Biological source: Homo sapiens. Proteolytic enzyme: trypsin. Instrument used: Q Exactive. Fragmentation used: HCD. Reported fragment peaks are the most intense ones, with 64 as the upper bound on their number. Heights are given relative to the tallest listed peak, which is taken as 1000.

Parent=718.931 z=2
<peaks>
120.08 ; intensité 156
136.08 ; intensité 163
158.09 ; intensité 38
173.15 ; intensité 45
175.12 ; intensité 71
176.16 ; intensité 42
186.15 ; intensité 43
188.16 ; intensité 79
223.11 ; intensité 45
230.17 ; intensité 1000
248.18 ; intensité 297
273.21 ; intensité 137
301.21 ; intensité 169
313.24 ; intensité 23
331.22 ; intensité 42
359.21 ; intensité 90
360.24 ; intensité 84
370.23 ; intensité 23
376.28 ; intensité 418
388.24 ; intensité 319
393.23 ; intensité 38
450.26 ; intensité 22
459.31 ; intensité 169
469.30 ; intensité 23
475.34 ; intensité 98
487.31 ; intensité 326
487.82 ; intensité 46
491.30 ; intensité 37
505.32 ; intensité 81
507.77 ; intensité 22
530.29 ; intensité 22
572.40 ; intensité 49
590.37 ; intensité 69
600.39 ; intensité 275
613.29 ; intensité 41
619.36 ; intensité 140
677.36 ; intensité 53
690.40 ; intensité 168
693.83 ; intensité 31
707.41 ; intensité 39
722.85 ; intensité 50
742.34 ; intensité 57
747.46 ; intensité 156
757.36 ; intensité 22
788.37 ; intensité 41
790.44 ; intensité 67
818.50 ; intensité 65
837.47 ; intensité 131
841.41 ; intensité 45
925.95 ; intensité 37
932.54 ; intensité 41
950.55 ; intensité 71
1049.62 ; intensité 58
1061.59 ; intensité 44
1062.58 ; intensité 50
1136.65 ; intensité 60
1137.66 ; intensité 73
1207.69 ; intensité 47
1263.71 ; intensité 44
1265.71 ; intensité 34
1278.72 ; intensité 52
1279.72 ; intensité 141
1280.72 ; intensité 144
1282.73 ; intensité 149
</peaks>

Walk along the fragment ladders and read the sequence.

Precursor m/z = 718.931, charge = 2+, neutral mass = 1435.847 Da.

y series, read from the C-terminus, starting from water plus a proton (19.018):
y1 376.28: +357.26 = K(+229.16)
y2 505.32: +129.04 = E
y3 619.36: +114.04 = N
y4 690.40: +71.04 = A
y5 837.47: +147.07 = F
y6 950.55: +113.08 = L/I
y7 1049.62: +99.07 = V
y8 1136.65: +87.03 = S
From: last y ion; to: whole peptide (MH+); difference: 300.20 = A with the terminal +229.16

b ladder (N-terminus first), start = proton (1.007):
b1 301.21: +300.20 = A with the terminal +229.16
b2 388.24: +87.03 = S
b3 487.31: +99.07 = V
b4 600.39: +113.08 = L/I
b5 747.46: +147.07 = F
b6 818.50: +71.04 = A
b7 932.54: +114.04 = N
b8 1061.59: +129.05 = E
Interval from the last b ion to the full peptide (MH+ less H2O): 357.25 = K(+229.16)

The match is the peptide (tmt)-ASVLFANEK(tmt). Its calculated mass is 1435.844 Da. These steps cannot tell L from I.

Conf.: 99%
Identified fragments:
- immonium F, 120.08
- intact tag, 230.17
- a1, 273.21
- b1, 301.21
- a2, 360.24
- b2-H2O, 370.23
- y1, 376.28
- b2, 388.24
- a3, 459.31
- b3-H2O, 469.30
- b3, 487.31
- y2, 505.32
- a4, 572.40
- b4, 600.39
- y3, 619.36
- y4, 690.40
- b5, 747.46
- b6, 818.50
- y5, 837.47
- b7, 932.54
- y6, 950.55
- y7, 1049.62
- b8, 1061.59
- b8 13C, 1062.58
- y8, 1136.65
- y8 13C, 1137.66